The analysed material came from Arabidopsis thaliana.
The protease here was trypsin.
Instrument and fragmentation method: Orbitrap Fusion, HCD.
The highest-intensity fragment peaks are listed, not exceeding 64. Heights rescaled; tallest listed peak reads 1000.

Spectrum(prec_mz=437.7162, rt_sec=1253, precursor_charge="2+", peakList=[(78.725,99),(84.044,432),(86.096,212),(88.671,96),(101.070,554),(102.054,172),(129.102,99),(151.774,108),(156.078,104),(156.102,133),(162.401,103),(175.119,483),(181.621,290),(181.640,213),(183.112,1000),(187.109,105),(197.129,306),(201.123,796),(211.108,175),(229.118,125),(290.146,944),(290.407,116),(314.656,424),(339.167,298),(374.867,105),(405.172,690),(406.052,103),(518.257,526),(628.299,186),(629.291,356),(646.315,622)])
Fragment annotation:
  175.12 y1
  290.15 y2
  405.17 y3
  518.26 y4
  646.32 y5
  229.12 b2
  628.30 y5-H2O
  629.29 y5-NH3
  314.66 y5-H2O(2+)
  211.11 b2-H2O
  339.17 b3-H2O
  102.05 a1
  201.12 a2
  84.04 immonium E-H2O
  86.10 immonium L/I
  101.07 immonium Q
ID: EVQIDDR [high, 99%]
Modifications: none | Molecular formula: C35H59N11O15 | Precursor mass error: -1.6 ppm | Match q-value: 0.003 | Stretches of unproven order: E1-V2